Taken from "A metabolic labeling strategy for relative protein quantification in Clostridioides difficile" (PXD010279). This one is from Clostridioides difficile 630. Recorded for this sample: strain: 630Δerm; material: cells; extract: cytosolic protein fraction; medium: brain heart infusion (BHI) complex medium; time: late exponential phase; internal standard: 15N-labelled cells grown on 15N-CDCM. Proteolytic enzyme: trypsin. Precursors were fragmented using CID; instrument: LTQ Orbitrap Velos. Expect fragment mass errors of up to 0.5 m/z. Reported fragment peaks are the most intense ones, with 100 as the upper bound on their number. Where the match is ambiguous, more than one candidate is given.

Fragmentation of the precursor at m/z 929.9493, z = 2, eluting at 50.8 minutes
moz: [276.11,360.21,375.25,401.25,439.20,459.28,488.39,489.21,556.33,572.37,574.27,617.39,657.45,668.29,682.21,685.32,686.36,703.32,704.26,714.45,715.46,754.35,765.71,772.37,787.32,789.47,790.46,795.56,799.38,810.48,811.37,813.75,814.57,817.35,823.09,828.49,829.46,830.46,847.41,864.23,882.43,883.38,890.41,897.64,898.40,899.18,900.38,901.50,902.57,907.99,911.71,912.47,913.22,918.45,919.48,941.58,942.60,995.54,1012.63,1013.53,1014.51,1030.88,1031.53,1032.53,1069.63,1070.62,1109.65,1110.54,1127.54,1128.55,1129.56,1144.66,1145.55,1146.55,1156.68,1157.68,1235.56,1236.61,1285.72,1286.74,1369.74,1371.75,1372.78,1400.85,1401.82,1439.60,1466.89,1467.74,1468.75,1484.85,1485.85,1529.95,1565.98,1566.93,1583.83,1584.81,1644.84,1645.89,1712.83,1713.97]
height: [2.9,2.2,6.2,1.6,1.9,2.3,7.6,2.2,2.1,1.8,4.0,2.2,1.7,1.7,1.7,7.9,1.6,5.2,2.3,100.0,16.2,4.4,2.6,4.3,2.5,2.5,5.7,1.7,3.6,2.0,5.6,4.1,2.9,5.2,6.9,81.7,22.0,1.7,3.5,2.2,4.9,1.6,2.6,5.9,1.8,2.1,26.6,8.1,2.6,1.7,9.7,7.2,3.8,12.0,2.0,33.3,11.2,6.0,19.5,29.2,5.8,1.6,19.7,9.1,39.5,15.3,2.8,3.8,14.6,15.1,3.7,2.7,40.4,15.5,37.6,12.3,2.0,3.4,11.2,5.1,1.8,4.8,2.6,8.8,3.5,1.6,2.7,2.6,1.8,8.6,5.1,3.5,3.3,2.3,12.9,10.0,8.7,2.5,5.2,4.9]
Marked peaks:
y6	714.45
y7	828.49
b11	1145.55
y10	1069.63
y11	1156.68
y8	941.58
b10-H2O	1013.53
b9-H2O	900.38
y7 13C	829.46
b10	1031.53
y9	1012.63
y6 13C	715.46
b11 13C	1146.55
y10 13C	1070.62
b11-NH3	1128.55
b11-H2O	1127.54
b15	1583.83
y11 13C	1157.68
b9	918.45
y12	1285.72
y8 13C	942.60
b15 13C	1584.81
b10 13C	1032.53
y13	1400.85
y15	1644.84
b14	1484.85
b9-H2O 13C	901.50
b6-H2O	685.32
y4	488.39
y15²⁺	823.09
y3	375.25
y9-NH3	995.54
b10-H2O 13C	1014.51
b7	790.46
b16	1712.83
b6	703.32
y12 13C	1286.74
b14 13C	1485.85
b16 13C	1713.97
b13	1371.75
b7-H2O	772.37
b5	574.27
b11-NH3 13C	1129.56
b8	847.41
y13 13C	1401.82
y2	276.11
b13 13C	1372.78
a9	890.41
y15 13C	1645.89
b4	459.28
b6 13C	704.26
y5	617.39
y4 13C	489.21
b5-H2O	556.33
y7-H2O	810.48
b9 13C	919.48
b6-H2O 13C	686.36
Peptide candidates:
* TIDEDESGALNPELVEK: high
Molecular formula: C78H127N19O33
Precursor error: -0.2 ppm
From protein: Low specificity L-threonine aldolase (ltaE, Q182T0)
Taxon: Clostridioides difficile
Precursor neutral mass: 1857.884 Da
Stretches of unproven order: T1-I2, D3-E4